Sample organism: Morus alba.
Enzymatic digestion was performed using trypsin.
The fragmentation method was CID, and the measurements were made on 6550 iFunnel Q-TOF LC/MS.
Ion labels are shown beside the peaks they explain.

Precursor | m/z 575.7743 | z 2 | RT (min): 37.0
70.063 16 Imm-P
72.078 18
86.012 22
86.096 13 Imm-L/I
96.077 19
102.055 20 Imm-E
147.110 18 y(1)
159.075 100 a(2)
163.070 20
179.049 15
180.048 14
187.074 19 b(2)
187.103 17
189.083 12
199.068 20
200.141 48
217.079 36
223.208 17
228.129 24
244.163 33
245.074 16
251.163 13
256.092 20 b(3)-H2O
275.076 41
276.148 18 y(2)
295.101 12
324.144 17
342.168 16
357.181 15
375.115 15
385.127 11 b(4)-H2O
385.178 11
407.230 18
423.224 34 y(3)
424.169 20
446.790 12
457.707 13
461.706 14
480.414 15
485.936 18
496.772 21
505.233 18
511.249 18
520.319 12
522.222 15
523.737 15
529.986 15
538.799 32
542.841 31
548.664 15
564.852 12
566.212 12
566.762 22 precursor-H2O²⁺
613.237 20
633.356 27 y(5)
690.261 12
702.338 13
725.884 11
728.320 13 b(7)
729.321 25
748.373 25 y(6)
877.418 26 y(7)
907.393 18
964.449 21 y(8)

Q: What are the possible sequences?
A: {"GESEDPIFEK": 0.90}

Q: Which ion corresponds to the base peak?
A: m/z 159.075 corresponds to a(2), i.e. the first 2 residues (GE), charge 1+, minus CO.